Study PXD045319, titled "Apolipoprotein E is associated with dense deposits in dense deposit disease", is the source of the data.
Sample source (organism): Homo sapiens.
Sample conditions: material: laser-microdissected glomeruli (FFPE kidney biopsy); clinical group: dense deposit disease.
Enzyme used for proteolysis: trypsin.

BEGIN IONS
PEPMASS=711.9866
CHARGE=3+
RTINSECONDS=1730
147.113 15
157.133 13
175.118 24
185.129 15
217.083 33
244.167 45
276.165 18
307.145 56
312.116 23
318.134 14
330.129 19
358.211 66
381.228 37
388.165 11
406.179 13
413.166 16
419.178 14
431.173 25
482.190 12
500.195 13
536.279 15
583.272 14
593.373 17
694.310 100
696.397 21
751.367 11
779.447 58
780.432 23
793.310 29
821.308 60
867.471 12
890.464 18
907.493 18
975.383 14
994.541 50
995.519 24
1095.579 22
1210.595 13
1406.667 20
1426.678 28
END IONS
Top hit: [Carbamidomethyl]-RC[Carbamidomethyl]ESC[Carbamidomethyl]APGYEGNPIQPGGK (long shot, 30%) or another sequence or form (likely, 70%)
Peak identities:
ion	m/z
y1	147.11
y4	358.21
y7	696.40
a6	793.31
b6	821.31
y9	867.47
b8	975.38